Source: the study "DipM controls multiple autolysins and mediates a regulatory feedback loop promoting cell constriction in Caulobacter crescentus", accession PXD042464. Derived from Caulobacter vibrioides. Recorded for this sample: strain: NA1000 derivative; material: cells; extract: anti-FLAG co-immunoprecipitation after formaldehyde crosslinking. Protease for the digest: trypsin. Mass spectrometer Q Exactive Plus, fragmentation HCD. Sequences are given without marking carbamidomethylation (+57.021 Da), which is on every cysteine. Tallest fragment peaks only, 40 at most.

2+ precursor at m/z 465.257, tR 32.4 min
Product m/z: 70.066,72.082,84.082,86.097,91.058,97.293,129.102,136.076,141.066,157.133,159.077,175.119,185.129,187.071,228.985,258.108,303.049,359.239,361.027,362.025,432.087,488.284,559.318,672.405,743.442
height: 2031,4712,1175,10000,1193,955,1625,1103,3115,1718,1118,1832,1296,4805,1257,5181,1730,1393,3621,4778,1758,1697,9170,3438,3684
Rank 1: ADALAELAR (almost certain)
PTMs: none; Chemical formula: C39H68N12O14; Theoretical neutral mass: 928.4978 Da; Bond coverage: 6 of 8; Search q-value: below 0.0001; Protein: Inner membrane protein (CCNA_00072, A0A0H3C2N3); Protein's organism: Caulobacter vibrioides; Measured neutral mass: 928.499 Da
Peak identities: 86.097 (Imm-L/I), 559.318 (y(5)), 258.108 (b(3)), 187.071 (b(2)), 743.442 (y(7)), 672.405 (y(6)), 175.119 (y(1)), 157.133 (int(AL-CO)), 488.284 (y(4)), 359.239 (y(3)), 185.129 (int(AL)), 159.077 (a(2))